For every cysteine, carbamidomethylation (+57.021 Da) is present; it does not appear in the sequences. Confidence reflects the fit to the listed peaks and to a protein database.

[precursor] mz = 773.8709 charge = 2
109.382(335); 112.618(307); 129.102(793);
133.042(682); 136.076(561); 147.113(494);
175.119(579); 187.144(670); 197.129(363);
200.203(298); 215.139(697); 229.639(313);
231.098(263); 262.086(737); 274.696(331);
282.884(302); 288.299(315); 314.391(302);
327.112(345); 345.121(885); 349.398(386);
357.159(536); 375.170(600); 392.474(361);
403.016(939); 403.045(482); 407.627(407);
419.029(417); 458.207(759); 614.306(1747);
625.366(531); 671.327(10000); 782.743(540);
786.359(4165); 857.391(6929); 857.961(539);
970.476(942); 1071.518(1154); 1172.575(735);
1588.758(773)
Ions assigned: 175.119 y1 +R, 614.306 y5, 671.327 y6 +G, 786.359 y7 +N[Deamidated], 857.391 y8 +A, 970.476 y9 +I, 1071.518 y10 +T, 1172.575 y11 +T, 215.139 b2 +LT, 375.170 b3 +C, 197.129 b2-H2O, 357.159 b3-H2O, 458.207 b4-H2O, 187.144 a2, 262.086 TC internal, 133.042 imm(C(cam))
Sequences that fit:
* LTCTTIAN[Deamidated]GPPNMR | near certain, 99%
Mods: deamidation on N8 | Molecular formula: C63H107N19O22S2 | Monoisotopic mass: 1545.7279 Da | Precursor error: -0.5 ppm | Bond coverage: 9 of 13 | Taxon: Schistosoma mansoni

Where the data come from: The origin of the sample is Schistosoma mansoni. Conditions of this sample: material: esophageal fragment of adult worm; time: adult, 45 days after mouse infection. Protein digestion was performed with trypsin. Instrument | Q Exactive HF.